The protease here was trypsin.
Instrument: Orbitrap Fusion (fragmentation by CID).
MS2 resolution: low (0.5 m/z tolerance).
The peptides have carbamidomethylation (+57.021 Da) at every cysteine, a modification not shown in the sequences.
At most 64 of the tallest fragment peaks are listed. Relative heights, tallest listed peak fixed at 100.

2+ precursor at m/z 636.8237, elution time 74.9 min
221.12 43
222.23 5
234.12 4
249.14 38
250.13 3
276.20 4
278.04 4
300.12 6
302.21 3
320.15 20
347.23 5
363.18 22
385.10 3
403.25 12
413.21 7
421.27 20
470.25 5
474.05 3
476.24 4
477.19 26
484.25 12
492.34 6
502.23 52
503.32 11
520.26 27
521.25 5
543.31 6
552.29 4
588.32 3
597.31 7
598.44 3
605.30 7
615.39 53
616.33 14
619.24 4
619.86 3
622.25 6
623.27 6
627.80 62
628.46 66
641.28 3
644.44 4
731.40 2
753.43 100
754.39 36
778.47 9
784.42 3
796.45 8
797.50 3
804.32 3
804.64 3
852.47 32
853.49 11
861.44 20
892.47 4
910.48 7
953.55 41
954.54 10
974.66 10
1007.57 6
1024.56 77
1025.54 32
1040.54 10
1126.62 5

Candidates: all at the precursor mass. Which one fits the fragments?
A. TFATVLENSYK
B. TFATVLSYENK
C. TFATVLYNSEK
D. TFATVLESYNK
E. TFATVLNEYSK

Answer C: TFATVLYNSEK. b and y ions matched to peaks: 10 for A, 10 for B, 14 for C, 10 for D and 11 for E.

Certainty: 99%
Interpreted peaks: 276.20 (y2), 363.18 (y3), 477.19 (y4), 753.43 (y6), 852.47 (y7), 953.55 (y8), 1024.56 (y9), 249.14 (b2), 320.15 (b3), 421.27 (b4), 520.26 (b5), 796.45 (b7), 910.48 (b8), 1126.62 (b10), 622.25 (y5-H2O), 623.27 (y5-NH3), 1007.57 (y9-NH3), 302.21 (b3-H2O), 403.25 (b4-H2O), 502.23 (b5-H2O), 615.39 (b6-H2O), 778.47 (b7-H2O), 892.47 (b8-H2O), 221.12 (a2), 492.34 (a5), 627.80 (p-H2O 2+), 503.32 (b5-H2O isotope), 521.25 (b5 isotope), 616.33 (b6-H2O isotope), 754.39 (y6 isotope), 797.50 (b7 isotope), 853.49 (y7 isotope), 954.54 (y8 isotope), 1025.54 (y9 isotope)